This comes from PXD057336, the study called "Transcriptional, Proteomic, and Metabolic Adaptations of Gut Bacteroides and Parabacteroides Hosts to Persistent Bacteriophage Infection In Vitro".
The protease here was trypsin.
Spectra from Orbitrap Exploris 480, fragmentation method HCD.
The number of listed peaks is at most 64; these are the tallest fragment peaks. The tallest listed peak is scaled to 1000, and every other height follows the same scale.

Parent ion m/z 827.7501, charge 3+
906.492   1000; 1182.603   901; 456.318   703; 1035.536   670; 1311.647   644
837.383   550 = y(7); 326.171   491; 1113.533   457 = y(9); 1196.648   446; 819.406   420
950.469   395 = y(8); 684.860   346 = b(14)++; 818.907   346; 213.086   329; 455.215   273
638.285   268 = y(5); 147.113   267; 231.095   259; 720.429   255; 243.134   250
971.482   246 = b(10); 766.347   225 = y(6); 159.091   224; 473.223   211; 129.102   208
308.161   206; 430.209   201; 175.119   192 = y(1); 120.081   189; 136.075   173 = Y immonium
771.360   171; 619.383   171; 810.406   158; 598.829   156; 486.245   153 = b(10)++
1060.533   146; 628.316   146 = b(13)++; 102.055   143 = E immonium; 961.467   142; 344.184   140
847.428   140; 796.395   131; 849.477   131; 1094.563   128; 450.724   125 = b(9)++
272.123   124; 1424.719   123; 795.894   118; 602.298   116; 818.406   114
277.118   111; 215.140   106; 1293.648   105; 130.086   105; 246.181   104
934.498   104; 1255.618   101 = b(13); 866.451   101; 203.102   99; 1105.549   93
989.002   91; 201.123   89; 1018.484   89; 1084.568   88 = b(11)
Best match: ASGAKELNEALGNLYIAQGQYDR [90%]
Modifications: none | Monoisotopic mass: 2480.2296 Da | Precursor mass error: -0.4 ppm | Matched intensity: 23% | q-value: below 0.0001 | Neutral mass: 2480.228 Da